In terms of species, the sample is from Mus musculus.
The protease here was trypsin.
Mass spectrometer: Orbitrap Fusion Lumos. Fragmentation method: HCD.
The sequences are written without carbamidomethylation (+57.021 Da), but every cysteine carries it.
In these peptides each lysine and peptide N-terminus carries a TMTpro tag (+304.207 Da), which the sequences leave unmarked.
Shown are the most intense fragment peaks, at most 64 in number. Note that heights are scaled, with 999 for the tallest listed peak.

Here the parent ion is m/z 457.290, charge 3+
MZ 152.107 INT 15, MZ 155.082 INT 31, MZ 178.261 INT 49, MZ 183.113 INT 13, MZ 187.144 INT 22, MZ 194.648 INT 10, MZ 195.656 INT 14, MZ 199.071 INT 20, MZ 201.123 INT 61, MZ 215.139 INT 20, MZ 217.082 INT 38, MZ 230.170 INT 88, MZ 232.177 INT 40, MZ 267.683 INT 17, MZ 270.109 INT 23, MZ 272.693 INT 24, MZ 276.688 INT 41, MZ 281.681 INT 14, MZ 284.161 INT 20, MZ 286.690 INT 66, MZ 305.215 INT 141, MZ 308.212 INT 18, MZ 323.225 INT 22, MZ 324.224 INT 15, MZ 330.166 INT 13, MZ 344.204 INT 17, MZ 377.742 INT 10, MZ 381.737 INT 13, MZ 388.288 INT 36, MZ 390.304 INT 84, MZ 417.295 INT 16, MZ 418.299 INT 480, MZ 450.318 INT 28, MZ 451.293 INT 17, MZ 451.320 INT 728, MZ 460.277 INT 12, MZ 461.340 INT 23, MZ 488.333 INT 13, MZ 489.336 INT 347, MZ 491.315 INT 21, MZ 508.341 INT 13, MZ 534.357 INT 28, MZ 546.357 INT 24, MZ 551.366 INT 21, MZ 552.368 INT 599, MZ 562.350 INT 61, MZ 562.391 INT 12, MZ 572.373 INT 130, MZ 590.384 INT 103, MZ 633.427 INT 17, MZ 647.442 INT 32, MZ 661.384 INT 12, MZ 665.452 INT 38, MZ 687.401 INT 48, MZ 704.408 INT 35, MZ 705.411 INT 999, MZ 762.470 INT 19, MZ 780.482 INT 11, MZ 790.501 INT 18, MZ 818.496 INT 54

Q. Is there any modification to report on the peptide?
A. None to report.

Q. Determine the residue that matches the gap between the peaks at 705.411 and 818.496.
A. The interval measures 113.085 and matches leucine or isoleucine (L/I), residue mass 113.084.

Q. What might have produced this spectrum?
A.
  LATDLTK - 0.99

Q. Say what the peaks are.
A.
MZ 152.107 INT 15 ?, MZ 155.082 INT 31 ?, MZ 178.261 INT 49 ?, MZ 183.113 INT 13 ?, MZ 187.144 INT 22 int. LT-CO, MZ 194.648 INT 10 ?, MZ 195.656 INT 14 ?, MZ 199.071 INT 20 int. TD-H2O, MZ 201.123 INT 61 ?, MZ 215.139 INT 20 int. LT, MZ 217.082 INT 38 int. TD, MZ 230.170 INT 88 ?, MZ 232.177 INT 40 ?, MZ 267.683 INT 17 y2-H2O²⁺, MZ 270.109 INT 23 ?, MZ 272.693 INT 24 ?, MZ 276.688 INT 41 y2²⁺, MZ 281.681 INT 14 ?, MZ 284.161 INT 20 ?, MZ 286.690 INT 66 ?, MZ 305.215 INT 141 whole tag, MZ 308.212 INT 18 ?, MZ 323.225 INT 22 ?, MZ 324.224 INT 15 y3-H2O²⁺, MZ 330.166 INT 13 int. TDL, MZ 344.204 INT 17 ?, MZ 377.742 INT 10 ?, MZ 381.737 INT 13 y4-H2O²⁺, MZ 388.288 INT 36 ?, MZ 390.304 INT 84 a1, MZ 417.295 INT 16 ?, MZ 418.299 INT 480 b1, MZ 450.318 INT 28 ?, MZ 451.293 INT 17 ?, MZ 451.320 INT 728 y1, MZ 460.277 INT 12 ?, MZ 461.340 INT 23 a2, MZ 488.333 INT 13 ?, MZ 489.336 INT 347 b2, MZ 491.315 INT 21 ?, MZ 508.341 INT 13 ?, MZ 534.357 INT 28 y2-H2O, MZ 546.357 INT 24 ?, MZ 551.366 INT 21 ?, MZ 552.368 INT 599 y2, MZ 562.350 INT 61 ?, MZ 562.391 INT 12 a3, MZ 572.373 INT 130 b3-H2O, MZ 590.384 INT 103 b3, MZ 633.427 INT 17 ?, MZ 647.442 INT 32 y3-H2O, MZ 661.384 INT 12 ?, MZ 665.452 INT 38 y3, MZ 687.401 INT 48 b4-H2O, MZ 704.408 INT 35 ?, MZ 705.411 INT 999 b4, MZ 762.470 INT 19 y4-H2O, MZ 780.482 INT 11 y4, MZ 790.501 INT 18 a5, MZ 818.496 INT 54 b5

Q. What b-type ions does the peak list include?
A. b1, b2, b3, b4 and b5.

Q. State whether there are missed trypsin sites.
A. None were missed.